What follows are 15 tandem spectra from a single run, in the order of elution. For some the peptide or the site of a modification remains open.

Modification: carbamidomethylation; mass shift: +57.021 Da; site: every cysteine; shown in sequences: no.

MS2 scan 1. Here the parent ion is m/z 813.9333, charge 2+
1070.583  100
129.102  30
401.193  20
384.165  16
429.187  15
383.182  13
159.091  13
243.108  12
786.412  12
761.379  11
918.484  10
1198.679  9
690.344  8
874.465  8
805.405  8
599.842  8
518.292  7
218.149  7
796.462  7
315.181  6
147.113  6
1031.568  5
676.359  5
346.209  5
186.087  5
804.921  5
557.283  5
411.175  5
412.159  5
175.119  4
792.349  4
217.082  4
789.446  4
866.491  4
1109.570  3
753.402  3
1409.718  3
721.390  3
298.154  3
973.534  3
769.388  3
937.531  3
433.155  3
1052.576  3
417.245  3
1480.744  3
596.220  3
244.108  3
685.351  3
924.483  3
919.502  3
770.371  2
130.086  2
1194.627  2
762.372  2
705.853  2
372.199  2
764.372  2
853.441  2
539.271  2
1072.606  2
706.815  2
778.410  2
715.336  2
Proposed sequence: ANGWKPVIAGDTAGAAK (99%)
Backbone bonds with an ion: 14 of 16; Order not shown by the fragments: G10-D11, G14-A15
Peak annotations: 147.113 [y1], 218.149 [y2], 346.209 [y4], 417.245 [y5], 518.292 [y6], 690.344 [y8], 761.379 [y9], 874.465 [y10], 973.534 [y11], 1070.583 [y12], 1198.679 [y13], 599.842 [y13(2+)], 721.390 [y15(2+)], 778.410 [y16(2+)], 186.087 [b2], 243.108 [b3], 429.187 [b4], 557.283 [b5], 753.402 [b7], 866.491 [b8], 937.531 [b9], 1109.570 [b11], 1409.718 [b15], 1480.744 [b16], 129.102 [y1-18], 130.086 [y1-17], 1052.576 [y12-18], 411.175 [b4-18], 412.159 [b4-17], 539.271 [b5-18], 401.193 [a4], 804.921 [precursor-18(2+)], 244.108 [GW internal], 315.181 [WK internal], 159.091 [immonium W]
Probable co-eluting peptide: TDTDYIEIGKSEGAK (2+, m/z 813.89): 217.082 [b2], 433.155 [b4], 596.220 [b5], 676.359 [y7], 789.446 [y8], 918.484 [y9], 1031.568 [y10], 1194.627 [y11]

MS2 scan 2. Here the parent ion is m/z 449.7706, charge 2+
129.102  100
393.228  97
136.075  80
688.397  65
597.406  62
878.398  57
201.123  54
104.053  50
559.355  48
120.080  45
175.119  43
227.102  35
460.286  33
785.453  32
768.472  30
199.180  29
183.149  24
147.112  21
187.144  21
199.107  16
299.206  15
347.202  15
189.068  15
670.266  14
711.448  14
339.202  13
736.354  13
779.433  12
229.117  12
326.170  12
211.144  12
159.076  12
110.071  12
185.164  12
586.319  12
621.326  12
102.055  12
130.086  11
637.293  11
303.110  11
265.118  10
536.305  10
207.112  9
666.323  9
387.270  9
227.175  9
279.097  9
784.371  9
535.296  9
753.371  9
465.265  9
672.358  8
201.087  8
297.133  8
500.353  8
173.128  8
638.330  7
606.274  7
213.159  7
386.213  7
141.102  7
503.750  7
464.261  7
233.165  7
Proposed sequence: LPEVIATR (99%)
Backbone bonds with an ion: 6 of 7; Order not shown by the fragments: A6-T7
Peak annotations: 175.119 [y1], 347.202 [y3], 460.286 [y4], 559.355 [y5], 688.397 [y6], 785.453 [y7], 393.228 [y7(2+)], 211.144 [b2], 183.149 [a2], 326.170 [PEV internal], 102.055 [immonium E]
Probable co-eluting peptide: MGNPILVR (2+, m/z 450.26): 189.068 [b2], 303.110 [b3], 387.270 [y3], 500.353 [y4], 597.406 [y5], 711.448 [y6], 768.472 [y7]

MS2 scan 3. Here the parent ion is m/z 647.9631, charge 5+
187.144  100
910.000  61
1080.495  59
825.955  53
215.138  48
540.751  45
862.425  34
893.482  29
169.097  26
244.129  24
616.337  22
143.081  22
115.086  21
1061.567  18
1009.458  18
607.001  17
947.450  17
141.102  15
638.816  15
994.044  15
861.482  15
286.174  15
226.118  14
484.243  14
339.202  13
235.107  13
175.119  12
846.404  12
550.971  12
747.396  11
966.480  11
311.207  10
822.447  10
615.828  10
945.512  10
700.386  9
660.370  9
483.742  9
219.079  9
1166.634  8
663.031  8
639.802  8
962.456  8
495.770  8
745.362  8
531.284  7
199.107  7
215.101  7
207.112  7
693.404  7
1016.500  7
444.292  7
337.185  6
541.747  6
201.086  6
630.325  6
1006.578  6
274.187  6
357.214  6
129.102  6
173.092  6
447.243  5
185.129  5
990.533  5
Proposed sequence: AATIAEAVRPTPAPAPAPTSAKPKPVEPAVSDK (90%)
Backbone bonds with an ion: 9 of 32; Order not shown by the fragments: A5-A13, P18-K22, P23-K33
Peak annotations: 1166.634 [y11], 825.955 [y16(2+)], 550.971 [y16(3+)], 861.482 [y17(2+)], 910.000 [y18(2+)], 607.001 [y18(3+)], 945.512 [y19(2+)], 994.044 [y20(2+)], 663.031 [y20(3+)], 143.081 [b2], 244.129 [b3], 357.214 [b4], 129.102 [y1-18], 226.118 [b3-18], 339.202 [b4-18], 700.386 [b15-18(2+)], 115.086 [a2], 286.174 [ATI internal], 337.185 [PAPA internal]

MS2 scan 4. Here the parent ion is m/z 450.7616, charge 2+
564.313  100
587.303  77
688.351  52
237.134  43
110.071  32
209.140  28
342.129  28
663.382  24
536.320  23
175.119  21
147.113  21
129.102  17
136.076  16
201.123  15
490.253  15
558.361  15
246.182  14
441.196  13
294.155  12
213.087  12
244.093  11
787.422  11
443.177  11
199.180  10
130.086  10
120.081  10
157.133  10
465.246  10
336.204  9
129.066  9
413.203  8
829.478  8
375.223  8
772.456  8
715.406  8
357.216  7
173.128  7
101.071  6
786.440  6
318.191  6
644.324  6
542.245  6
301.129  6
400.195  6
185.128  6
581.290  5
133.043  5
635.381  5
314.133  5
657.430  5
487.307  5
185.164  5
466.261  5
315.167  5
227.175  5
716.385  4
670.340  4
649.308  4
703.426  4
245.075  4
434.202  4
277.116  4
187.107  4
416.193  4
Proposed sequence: AGDVANLLK (90%)
Backbone bonds with an ion: 5 of 8; Order not shown by the fragments: A5-L8
Peak annotations: 147.113 [y1], 558.361 [y5], 657.430 [y6], 772.456 [y7], 829.478 [y8], 129.066 [b2], 244.093 [b3], 129.102 [y1-18], 130.086 [y1-17], 101.071 [a2]
Probable co-eluting peptide: HVVDIVTPDEVK (3+, m/z 450.91): 237.134 [b2], 246.182 [y2], 336.204 [b3], 375.223 [y3], 490.253 [y4], 564.313 [b5], 587.303 [y5], 663.382 [b6], 688.351 [y6], 787.422 [y7]

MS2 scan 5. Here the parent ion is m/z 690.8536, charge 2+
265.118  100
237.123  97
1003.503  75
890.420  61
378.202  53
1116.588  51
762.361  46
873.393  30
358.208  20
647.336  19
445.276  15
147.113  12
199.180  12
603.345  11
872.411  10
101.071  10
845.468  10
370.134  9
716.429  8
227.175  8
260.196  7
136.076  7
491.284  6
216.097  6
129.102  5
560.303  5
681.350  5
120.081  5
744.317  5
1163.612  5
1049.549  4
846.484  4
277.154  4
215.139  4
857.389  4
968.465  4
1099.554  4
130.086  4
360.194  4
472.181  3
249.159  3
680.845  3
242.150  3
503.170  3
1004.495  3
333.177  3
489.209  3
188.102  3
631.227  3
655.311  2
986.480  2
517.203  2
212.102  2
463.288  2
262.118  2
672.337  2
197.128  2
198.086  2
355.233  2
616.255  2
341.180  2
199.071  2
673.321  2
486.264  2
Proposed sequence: TYLLQDSDGQIK (99%)
Backbone bonds with an ion: 9 of 11; Order not shown by the fragments: T1-Y2, G9-Q10
Peak annotations: 147.113 [y1], 260.196 [y2], 445.276 [y4], 560.303 [y5], 647.336 [y6], 762.361 [y7], 890.420 [y8], 1003.503 [y9], 1116.588 [y10], 265.118 [b2], 378.202 [b3], 491.284 [b4], 129.102 [y1-18], 130.086 [y1-17], 872.411 [y8-18], 873.393 [y8-17], 986.480 [y9-17], 1099.554 [y10-17], 360.194 [b3-18], 237.123 [a2], 463.288 [a4], 199.180 [LL-28 internal], 227.175 [LL internal], 242.150 [LQ internal], 249.159 [YL-28 internal], 277.154 [YL internal], 355.233 [LLQ internal], 101.071 [immonium Q], 136.076 [immonium Y]

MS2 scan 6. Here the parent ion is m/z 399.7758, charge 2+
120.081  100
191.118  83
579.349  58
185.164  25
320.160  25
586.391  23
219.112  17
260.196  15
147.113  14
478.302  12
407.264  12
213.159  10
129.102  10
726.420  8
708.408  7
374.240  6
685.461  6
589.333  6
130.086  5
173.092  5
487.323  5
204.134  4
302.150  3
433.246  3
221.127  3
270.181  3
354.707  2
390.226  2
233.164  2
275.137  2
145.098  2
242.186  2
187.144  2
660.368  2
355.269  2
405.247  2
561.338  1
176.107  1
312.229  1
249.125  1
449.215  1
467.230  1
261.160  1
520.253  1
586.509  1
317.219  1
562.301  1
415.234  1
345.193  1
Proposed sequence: IVVIGLGK (99%)
Backbone bonds with an ion: 7 of 7; Order not shown by the fragments: none
Peak annotations: 147.113 [y1], 204.134 [y2], 317.219 [y3], 374.240 [y4], 487.323 [y5], 586.391 [y6], 685.461 [y7], 213.159 [b2], 312.229 [b3], 129.102 [y1-18], 130.086 [y1-17], 185.164 [a2], 270.181 [VIG internal]
Probable co-eluting peptide: AFTAFLK (2+, m/z 399.23): 219.112 [b2], 260.196 [y2], 320.160 [b3], 407.264 [y3], 478.302 [y4], 579.349 [y5], 726.420 [y6]

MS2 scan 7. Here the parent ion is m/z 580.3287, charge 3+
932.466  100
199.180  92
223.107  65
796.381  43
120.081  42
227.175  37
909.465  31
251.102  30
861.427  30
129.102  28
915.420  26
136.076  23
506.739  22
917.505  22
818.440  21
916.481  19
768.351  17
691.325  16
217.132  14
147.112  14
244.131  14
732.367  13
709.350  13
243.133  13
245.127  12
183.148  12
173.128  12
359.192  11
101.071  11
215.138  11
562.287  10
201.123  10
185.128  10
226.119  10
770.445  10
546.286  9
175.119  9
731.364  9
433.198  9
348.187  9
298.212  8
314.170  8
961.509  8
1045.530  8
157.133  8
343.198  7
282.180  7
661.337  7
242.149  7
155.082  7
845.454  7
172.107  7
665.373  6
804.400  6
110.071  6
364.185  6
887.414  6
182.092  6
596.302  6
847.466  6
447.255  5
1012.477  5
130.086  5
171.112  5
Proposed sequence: QAPIAIALNTNEVTKR (90%)
Backbone bonds with an ion: 5 of 15; Order not shown by the fragments: Q1-A2, P3-I4, A5-L8, T10-K15
Peak annotations: 175.119 [y1], 847.466 [y7], 961.509 [y8], 665.373 [y12(2+)], 770.445 [y14(2+)], 182.092 [b2-18], 101.071 [a1], 172.107 [a2]
Probable co-eluting peptide: LIAGLEDVSGGK (2+, m/z 579.82): 147.112 [y1], 227.175 [b2], 298.212 [b3], 348.187 [y4], 447.255 [y5], 562.287 [y6], 691.325 [y7], 861.427 [y9], 932.466 [y10]

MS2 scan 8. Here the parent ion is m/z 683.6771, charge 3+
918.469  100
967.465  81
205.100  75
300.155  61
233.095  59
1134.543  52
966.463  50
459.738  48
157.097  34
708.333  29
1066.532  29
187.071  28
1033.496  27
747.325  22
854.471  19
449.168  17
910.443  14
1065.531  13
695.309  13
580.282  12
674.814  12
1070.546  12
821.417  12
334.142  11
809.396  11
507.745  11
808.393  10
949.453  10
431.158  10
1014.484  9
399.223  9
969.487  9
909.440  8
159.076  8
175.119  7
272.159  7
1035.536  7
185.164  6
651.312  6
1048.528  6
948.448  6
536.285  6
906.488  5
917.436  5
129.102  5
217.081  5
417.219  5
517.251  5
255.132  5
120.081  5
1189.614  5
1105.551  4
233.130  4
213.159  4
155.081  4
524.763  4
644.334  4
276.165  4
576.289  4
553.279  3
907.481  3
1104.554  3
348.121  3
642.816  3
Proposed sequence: KYGTLTIEEPGIGDDDIGR (90%)
Backbone bonds with an ion: 7 of 18; Order not shown by the fragments: K1-E8, G13-I17
Peak annotations: 175.119 [y1], 747.325 [y7], 917.436 [y9], 1014.484 [y10], 507.745 [y10(2+)], 906.488 [b8], 1035.536 [b9], 1189.614 [b11], 909.440 [b17(2+)]
Probable co-eluting peptide: TMTDPLGDM[Oxidation]LTR (2+, m/z 683.82): 233.095 [b2], 276.165 [y2], 334.142 [b3], 449.168 [b4], 536.285 [y4], 651.312 [y5], 708.333 [y6], 821.417 [y7], 918.469 [y8], 1033.496 [y9], 1134.543 [y10]

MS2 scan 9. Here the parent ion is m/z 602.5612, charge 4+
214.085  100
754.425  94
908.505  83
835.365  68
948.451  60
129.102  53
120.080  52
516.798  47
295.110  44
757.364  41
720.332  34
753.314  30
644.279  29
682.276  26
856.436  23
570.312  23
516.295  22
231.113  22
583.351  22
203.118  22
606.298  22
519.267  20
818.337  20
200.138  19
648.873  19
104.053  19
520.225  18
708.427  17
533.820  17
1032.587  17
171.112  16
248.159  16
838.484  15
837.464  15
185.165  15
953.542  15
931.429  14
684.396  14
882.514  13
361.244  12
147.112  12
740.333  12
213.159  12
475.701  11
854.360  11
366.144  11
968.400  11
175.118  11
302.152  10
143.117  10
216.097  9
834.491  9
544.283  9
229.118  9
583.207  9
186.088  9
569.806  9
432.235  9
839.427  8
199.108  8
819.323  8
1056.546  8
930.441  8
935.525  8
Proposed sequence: KYSPKIGQQGCIVIDNSSAWR (90%) / DASHGDVATNAAMVLAKPLGTNPR at M+1 (5%)
Backbone bonds with an ion: 7 of 20; Order not shown by the fragments: K1-V13, A19-W20
Peak annotations, assuming the first: 175.118 [y1], 432.235 [y3], 519.267 [y4], 606.298 [y5], 720.332 [y6], 835.365 [y7], 948.451 [y8], 818.337 [y7-17], 930.441 [y8-18], 931.429 [y8-17]
Probable co-eluting peptide: FM[Oxidation]AEAYILTK (2+, m/z 601.81): 147.112 [y1], 248.159 [y2], 295.110 [b2], 361.244 [y3], 708.427 [y6], 837.464 [y7], 908.505 [y8]

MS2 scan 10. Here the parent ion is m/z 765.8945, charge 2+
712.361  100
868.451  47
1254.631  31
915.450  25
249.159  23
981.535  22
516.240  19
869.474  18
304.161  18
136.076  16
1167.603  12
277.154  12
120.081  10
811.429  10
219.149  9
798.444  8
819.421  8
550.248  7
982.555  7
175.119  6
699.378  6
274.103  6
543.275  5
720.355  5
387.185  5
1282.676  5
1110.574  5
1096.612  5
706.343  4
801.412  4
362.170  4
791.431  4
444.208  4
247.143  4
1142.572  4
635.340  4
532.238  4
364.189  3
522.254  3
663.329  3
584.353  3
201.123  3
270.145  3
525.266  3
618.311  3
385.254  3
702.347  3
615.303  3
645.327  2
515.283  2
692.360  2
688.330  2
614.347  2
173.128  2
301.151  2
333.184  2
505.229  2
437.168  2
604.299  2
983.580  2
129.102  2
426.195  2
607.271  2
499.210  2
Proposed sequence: YLSGELGVPVPDER (99%)
Backbone bonds with an ion: 11 of 13; Order not shown by the fragments: Y1-L2, P11-D12
Peak annotations: 175.119 [y1], 304.161 [y2], 516.240 [y4], 615.303 [y5], 712.361 [y6], 811.429 [y7], 868.451 [y8], 981.535 [y9], 1110.574 [y10], 1167.603 [y11], 1254.631 [y12], 277.154 [b2], 364.189 [b3], 550.248 [b5], 663.329 [b6], 720.355 [b7], 819.421 [b8], 499.210 [y4-17], 532.238 [b5-18], 645.327 [b6-18], 702.347 [b7-18], 801.412 [b8-18], 249.159 [a2], 522.254 [a5], 635.340 [a6], 692.360 [a7], 791.431 [a8], 173.128 [LS-28 internal], 201.123 [LS internal], 274.103 [SGE internal], 387.185 [LSGE internal], 136.076 [immonium Y]

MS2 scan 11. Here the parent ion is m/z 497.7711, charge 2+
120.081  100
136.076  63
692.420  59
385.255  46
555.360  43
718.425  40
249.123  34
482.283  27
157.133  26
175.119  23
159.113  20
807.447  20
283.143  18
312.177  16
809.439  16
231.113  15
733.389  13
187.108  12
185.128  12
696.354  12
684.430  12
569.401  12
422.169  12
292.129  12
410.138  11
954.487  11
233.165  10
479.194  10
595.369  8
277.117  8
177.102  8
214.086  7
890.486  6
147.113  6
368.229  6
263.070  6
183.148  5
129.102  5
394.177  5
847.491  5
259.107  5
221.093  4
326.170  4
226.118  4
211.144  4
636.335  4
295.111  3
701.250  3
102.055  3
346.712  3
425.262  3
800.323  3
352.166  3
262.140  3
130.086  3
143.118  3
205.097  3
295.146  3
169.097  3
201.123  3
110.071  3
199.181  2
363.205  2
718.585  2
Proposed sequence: EFYGLPLR (90%)
Backbone bonds with an ion: 4 of 7; Order not shown by the fragments: E1-F2, G4-L5, P6-L7
Peak annotations: 175.119 [y1], 385.255 [y3], 555.360 [y5], 718.425 [y6], 277.117 [b2], 368.229 [y3-17], 259.107 [b2-18], 422.169 [b3-18], 479.194 [b4-18], 102.055 [a1], 249.123 [a2], 183.148 [LP-28 internal], 211.144 [LP internal], 221.093 [YG internal], 120.081 [immonium F], 136.076 [immonium Y]
Probable co-eluting peptide: VSGFFM[Oxidation]DPLGIHR (3+, m/z 497.92): 187.108 [b2], 312.177 [y2], 425.262 [y3], 482.283 [y4], 595.369 [y5], 692.420 [y6], 800.323 [b7], 807.447 [y7], 954.487 [y8]

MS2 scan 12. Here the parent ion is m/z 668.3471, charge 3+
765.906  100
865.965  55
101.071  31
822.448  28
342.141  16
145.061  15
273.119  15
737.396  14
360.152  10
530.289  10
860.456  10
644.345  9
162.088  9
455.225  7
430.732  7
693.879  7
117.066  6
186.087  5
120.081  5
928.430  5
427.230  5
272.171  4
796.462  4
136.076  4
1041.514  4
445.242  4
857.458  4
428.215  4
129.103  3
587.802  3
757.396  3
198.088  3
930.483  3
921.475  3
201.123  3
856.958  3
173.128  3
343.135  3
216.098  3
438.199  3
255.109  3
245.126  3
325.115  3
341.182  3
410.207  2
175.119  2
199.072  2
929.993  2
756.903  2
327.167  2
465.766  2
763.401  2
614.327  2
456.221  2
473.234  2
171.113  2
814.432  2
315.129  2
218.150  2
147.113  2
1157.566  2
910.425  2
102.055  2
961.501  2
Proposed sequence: SGQSIGSVLDEVQQFRPR (99%)
Backbone bonds with an ion: 12 of 17; Order not shown by the fragments: S1-G2, V12-R16
Peak annotations: 175.119 [y1], 272.171 [y2], 465.766 [y7(2+)], 530.289 [y8(2+)], 587.802 [y9(2+)], 644.345 [y10(2+)], 693.879 [y11(2+)], 737.396 [y12(2+)], 765.906 [y13(2+)], 822.448 [y14(2+)], 865.965 [y15(2+)], 929.993 [y16(2+)], 145.061 [b2], 273.119 [b3], 360.152 [b4], 473.234 [b5], 814.432 [y6-17], 1157.566 [y9-17], 756.903 [y13-18(2+)], 757.396 [y13-17(2+)], 856.958 [y15-18(2+)], 857.458 [y15-17(2+)], 921.475 [y16-17(2+)], 255.109 [b3-18], 342.141 [b4-18], 455.225 [b5-18], 117.066 [a2], 245.126 [a3], 445.242 [a5], 171.113 [IG internal], 173.128 [SI-28 internal], 186.087 [GQ internal], 198.088 [QS-18 internal], 201.123 [SI internal], 216.098 [QS internal], 101.071 [immonium Q], 102.055 [immonium E], 120.081 [immonium F]
Probable co-eluting peptide: LFAHEWSGITPDIM[Oxidation]AVAK (3+, m/z 668.01): 147.113 [y1], 218.150 [y2], 763.401 [y7], 860.456 [y8], 928.430 [b8], 961.501 [y9], 1041.514 [b9]

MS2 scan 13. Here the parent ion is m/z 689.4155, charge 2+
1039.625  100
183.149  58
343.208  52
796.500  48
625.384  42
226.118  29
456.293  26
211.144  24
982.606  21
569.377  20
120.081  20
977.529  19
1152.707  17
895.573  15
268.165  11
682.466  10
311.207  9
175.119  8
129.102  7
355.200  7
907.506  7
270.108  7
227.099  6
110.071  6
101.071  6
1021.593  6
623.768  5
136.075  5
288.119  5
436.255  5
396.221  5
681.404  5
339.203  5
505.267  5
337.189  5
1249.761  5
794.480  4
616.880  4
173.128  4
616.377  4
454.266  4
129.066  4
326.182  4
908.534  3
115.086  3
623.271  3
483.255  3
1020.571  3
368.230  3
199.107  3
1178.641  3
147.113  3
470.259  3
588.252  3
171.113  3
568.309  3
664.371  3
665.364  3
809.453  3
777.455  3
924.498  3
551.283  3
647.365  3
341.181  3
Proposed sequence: GAPIGSVNLLLPAR (99%)
Backbone bonds with an ion: 11 of 13; Order not shown by the fragments: G1-A2, P12-A13
Peak annotations: 175.119 [y1], 343.208 [y3], 456.293 [y4], 569.377 [y5], 682.466 [y6], 796.500 [y7], 895.573 [y8], 982.606 [y9], 1039.625 [y10], 1152.707 [y11], 1249.761 [y12], 625.384 [y12(2+)], 129.066 [b2], 226.118 [b3], 339.203 [b4], 396.221 [b5], 483.255 [b6], 809.453 [b9], 326.182 [y3-17], 616.377 [y12-18(2+)], 101.071 [a2], 311.207 [a4], 368.230 [a5], 171.113 [IG internal], 183.149 [PI-28 internal], 211.144 [PI internal], 268.165 [PIG internal], 355.200 [PIGS internal], 454.266 [PIGSV internal], 568.309 [PIGSVN internal], 616.880 [y12-18(2+)+i]

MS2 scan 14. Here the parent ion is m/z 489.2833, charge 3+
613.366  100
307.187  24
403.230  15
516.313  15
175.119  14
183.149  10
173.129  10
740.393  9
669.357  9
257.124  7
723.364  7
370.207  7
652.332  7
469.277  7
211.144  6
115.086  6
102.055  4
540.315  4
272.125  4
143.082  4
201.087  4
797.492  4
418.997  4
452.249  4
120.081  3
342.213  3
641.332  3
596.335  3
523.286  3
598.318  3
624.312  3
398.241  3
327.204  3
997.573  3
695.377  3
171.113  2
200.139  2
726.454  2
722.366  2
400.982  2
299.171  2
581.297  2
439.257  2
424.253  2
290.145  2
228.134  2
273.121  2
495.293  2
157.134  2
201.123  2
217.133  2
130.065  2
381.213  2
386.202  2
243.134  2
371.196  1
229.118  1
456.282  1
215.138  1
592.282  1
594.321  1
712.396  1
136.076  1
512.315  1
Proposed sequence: AANLVAEAIPLLDR (99%)
Backbone bonds with an ion: 12 of 13; Order not shown by the fragments: none
Peak annotations: 175.119 [y1], 290.145 [y2], 403.230 [y3], 516.313 [y4], 613.366 [y5], 307.187 [y5(2+)], 726.454 [y6], 797.492 [y7], 997.573 [y9], 143.082 [b2], 257.124 [b3], 370.207 [b4], 469.277 [b5], 540.315 [b6], 669.357 [b7], 740.393 [b8], 273.121 [y2-17], 386.202 [y3-17], 596.335 [y5-17], 452.249 [b5-17], 523.286 [b6-17], 652.332 [b7-17], 723.364 [b8-17], 115.086 [a2], 342.213 [a4], 512.315 [a6], 712.396 [a8], 171.113 [VA internal], 183.149 [IP-28 internal], 200.139 [NL-28 internal], 201.087 [AE internal], 201.123 [LD-28 internal], 211.144 [IP internal], 228.134 [NL internal], 229.118 [LD internal], 272.125 [AEA internal], 299.171 [ANL internal], 327.204 [NLV internal], 398.241 [ANLV internal], 439.257 [PLLD internal], 102.055 [immonium E]

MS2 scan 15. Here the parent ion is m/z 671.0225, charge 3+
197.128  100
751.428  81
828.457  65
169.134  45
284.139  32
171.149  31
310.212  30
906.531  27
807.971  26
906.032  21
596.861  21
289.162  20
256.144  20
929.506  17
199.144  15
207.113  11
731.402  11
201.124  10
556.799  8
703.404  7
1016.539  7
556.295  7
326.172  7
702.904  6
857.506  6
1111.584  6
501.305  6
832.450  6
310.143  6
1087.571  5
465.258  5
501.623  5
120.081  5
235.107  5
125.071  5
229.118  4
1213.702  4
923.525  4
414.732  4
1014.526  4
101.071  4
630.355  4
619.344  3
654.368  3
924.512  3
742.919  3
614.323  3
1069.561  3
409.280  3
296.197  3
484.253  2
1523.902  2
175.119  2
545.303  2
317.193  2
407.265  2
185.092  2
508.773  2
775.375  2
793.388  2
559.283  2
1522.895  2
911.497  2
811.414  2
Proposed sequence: SFQTLSFLASPTTEALAAR (45%) / SFQTLSFIASPTTEALAAR (45%)
Peak annotations, assuming the first: 175.119 [y1], 317.193 [y3], 630.355 [y6], 731.402 [y7], 832.450 [y8], 929.506 [y9], 465.258 [y9(2+)], 1016.539 [y10], 508.773 [y10(2+)], 1087.571 [y11], 235.107 [b2], 911.497 [y9-18], 1069.561 [y11-18], 559.283 [b5-18], 793.388 [b7-18], 207.113 [a2], 101.071 [immonium Q], 120.081 [immonium F]

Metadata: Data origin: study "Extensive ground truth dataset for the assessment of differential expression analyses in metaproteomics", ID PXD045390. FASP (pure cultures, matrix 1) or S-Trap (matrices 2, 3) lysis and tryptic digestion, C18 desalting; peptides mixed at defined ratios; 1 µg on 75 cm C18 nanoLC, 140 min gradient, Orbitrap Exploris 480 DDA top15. Enzyme used for proteolysis: trypsin. Note that the data were acquired on Orbitrap Exploris 480 with HCD fragmentation.